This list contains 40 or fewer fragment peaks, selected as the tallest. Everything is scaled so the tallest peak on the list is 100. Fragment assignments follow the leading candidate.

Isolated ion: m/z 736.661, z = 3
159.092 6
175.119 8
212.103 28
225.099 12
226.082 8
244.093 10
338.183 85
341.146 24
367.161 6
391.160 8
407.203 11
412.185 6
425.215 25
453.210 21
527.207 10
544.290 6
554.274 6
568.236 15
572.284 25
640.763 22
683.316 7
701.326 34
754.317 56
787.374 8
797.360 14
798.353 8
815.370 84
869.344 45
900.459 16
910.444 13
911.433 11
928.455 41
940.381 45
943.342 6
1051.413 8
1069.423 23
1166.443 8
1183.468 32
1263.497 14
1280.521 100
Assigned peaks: y1 = 175.119, y2 = 338.183, y3 = 453.210, y4 = 568.236, y5 = 754.317, y6 = 869.344, y7 = 940.381, y8 = 1069.423, y9 = 1183.468, y10 = 1280.521, y10^2+ = 640.763, b2 = 225.099, b4 = 425.215, b5 = 572.284, b6 = 701.326, b7 = 815.370, b8 = 928.455, y8-H2O = 1051.413, y9-NH3 = 1166.443, y10-NH3 = 1263.497, b4-H2O = 407.203, b5-H2O = 554.274, b6-H2O = 683.316, b7-H2O = 797.360, b8-H2O = 910.444, b8-NH3 = 911.433, a5 = 544.290, a7 = 787.374, a8 = 900.459, internal-PN = 212.103, internal-EN-H2O = 226.082, internal-EN = 244.093, internal-PNE = 341.146, internal-FEN = 391.160, internal-PNEA = 412.185, internal-PNEAD = 527.207, imm W = 159.092
Interpretation: HSTVFENLPNEADWDDYR
Confidence: confident, 99%
Precursor neutral mass: 2206.961 Da
Order taken from the database: H1-S2, T3-V4

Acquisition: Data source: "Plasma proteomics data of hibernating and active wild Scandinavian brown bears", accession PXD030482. The sample is from Ursus arctos arctos. Sample details: material: blood plasma (EDTA); extract: 50K MWCO filter permeate. The peptides come from proteins digested with trypsin. MS/MS on Q Exactive HF, fragmentation by HCD.